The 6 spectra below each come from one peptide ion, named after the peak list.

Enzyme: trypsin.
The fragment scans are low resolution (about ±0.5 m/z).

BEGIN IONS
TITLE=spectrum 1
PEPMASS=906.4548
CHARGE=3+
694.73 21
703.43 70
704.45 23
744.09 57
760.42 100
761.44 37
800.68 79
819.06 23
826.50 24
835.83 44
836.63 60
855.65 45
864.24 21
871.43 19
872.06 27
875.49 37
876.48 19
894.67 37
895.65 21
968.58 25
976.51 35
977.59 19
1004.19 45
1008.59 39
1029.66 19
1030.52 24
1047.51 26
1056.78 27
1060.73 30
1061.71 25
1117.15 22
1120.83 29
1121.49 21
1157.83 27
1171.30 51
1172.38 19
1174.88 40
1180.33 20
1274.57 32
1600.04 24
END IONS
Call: NMITGAAQMDGAIIVIAATDGPMAQTR (0.90)
Formula: C113H193N33O38S3
Bond coverage: 11 of 26
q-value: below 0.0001
Measured neutral mass: 2716.343 Da
What each peak is: 694.73 [b14++] | 703.43 [y6] | 704.45 [y6 isotope] | 744.09 [b15++] | 760.42 [y7] | 761.44 [y7 isotope] | 800.68 [b16++] | 835.83 [b17++] | 871.43 [b18++] | 875.49 [y8] | 876.48 [y8 isotope] | 976.51 [y9] | 977.59 [y9 isotope] | 1047.51 [y10] | 1056.78 [b22++ or y21-H2O++] | 1120.83 [y23-H2O++] | 1157.83 [b24++] | 1180.33 [y24++] | 1274.57 [b13]

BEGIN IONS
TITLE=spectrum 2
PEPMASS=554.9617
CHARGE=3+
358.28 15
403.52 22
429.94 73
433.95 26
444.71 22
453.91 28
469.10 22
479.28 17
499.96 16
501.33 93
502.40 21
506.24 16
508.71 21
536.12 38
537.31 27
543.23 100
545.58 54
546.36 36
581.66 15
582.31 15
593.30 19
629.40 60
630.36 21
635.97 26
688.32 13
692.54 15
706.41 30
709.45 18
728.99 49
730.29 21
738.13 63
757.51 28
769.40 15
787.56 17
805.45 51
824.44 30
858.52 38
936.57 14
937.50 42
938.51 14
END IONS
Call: STGPYSLVTQQPLSGK (0.99)
Formula: C73H119N19O25
Bond coverage: 9 of 15
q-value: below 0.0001
Measured neutral mass: 1661.863 Da
What each peak is: 403.52 [b8++] | 429.94 [y8++] | 453.91 [b9++] | 479.28 [y9++] | 501.33 [y5] | 502.40 [y5 isotope] | 506.24 [b5] | 536.12 [y10++] | 593.30 [b6] | 629.40 [y6] | 688.32 [b7-H2O] | 706.41 [b7] | 709.45 [y13++] | 738.13 [y14++] | 757.51 [y7] | 805.45 [b8] | 858.52 [y8]

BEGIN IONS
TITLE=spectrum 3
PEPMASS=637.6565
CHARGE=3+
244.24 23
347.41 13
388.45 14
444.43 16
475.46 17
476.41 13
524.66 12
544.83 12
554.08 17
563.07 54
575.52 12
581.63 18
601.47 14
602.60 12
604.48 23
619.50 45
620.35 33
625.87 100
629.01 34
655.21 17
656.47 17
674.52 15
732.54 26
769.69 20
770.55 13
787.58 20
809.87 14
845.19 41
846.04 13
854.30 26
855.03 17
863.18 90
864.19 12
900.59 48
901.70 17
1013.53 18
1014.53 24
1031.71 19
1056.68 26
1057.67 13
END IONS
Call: SVGEVMAIGSTFQESLQK (0.99)
Formula: C82H135N21O29S
Bond coverage: 9 of 17
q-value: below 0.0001
Measured neutral mass: 1909.948 Da
What each peak is: 244.24 [b3] | 388.45 [y3] | 475.46 [y4] | 554.08 [y10-H2O++] | 563.07 [y10++] | 581.63 [b12-H2O++] | 604.48 [y5] | 619.50 [y11++] | 655.21 [y12++] | 656.47 [b7-H2O] | 674.52 [b7] | 732.54 [y6] | 787.58 [b8] | 863.18 [y16++]

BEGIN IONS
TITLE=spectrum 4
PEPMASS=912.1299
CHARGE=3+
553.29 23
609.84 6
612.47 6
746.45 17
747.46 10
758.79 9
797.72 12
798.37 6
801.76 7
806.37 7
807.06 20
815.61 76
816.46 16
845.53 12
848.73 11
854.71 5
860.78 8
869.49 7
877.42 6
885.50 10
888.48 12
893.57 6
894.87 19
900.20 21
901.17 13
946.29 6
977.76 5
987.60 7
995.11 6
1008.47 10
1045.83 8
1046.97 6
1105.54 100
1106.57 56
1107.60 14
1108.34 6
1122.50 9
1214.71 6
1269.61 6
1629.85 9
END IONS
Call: AKIELSSSEQTEVNLPYVTADASGPK (0.90)
Formula: C118H192N30O44
Bond coverage: 7 of 25
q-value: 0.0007
Measured neutral mass: 2733.368 Da
What each peak is: 553.29 [y11++] | 609.84 [y12++] | 746.45 [y8] | 747.46 [y8 isotope] | 758.79 [b14++] | 798.37 [b8-H2O] | 806.37 [b15-H2O++] | 815.61 [b15++] | 845.53 [y9] | 888.48 [y25+++] | 1008.47 [y10] | 1045.83 [b19++] | 1105.54 [y11] | 1106.57 [y11 isotope] | 1629.85 [b15]

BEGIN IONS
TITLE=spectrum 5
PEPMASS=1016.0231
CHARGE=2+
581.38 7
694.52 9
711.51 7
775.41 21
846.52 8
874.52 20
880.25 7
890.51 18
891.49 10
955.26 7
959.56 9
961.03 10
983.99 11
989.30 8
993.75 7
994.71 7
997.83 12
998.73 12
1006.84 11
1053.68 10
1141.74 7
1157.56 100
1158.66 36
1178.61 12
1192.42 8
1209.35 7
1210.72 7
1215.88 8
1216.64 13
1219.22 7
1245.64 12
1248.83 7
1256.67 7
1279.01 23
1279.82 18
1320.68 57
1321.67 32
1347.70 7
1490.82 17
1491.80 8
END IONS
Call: QVAELGIYPAVDPLDSTSR (0.90)
Formula: C89H143N23O31
Bond coverage: 5 of 18
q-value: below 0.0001
Measured neutral mass: 2030.032 Da
What each peak is: 581.38 [b6-NH3] | 694.52 [b7-NH3] | 711.51 [b7] | 775.41 [y7] | 846.52 [a8] | 874.52 [b8] | 890.51 [y8] | 891.49 [y8 isotope] | 1006.84 [p-H2O++] | 1141.74 [b11] | 1157.56 [y11] | 1158.66 [y11 isotope] | 1256.67 [b12] | 1320.68 [y12] | 1321.67 [y12 isotope] | 1490.82 [y14] | 1491.80 [y14 isotope]

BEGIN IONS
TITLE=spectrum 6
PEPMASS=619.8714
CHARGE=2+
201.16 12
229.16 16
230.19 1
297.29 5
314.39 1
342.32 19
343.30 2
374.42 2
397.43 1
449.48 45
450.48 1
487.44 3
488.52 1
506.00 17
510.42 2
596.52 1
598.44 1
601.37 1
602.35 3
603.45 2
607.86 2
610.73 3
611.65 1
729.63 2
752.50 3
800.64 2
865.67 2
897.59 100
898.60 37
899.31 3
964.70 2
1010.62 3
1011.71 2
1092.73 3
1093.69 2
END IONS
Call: DLLPALEIVQK (0.99)
Formula: C57H99N13O17
Bond coverage: 7 of 10
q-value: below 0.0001
Measured neutral mass: 1237.728 Da
What each peak is: 201.16 [a2] | 229.16 [b2] | 342.32 [b3] | 449.48 [y8++] | 487.44 [y4] | 488.52 [y4 isotope] | 506.00 [y9++] | 510.42 [b5] | 752.50 [b7] | 800.64 [y7] | 897.59 [y8] | 898.60 [y8 isotope] | 964.70 [b9] | 1010.62 [y9] | 1011.71 [y9 isotope] | 1092.73 [b10] | 1093.69 [b10 isotope]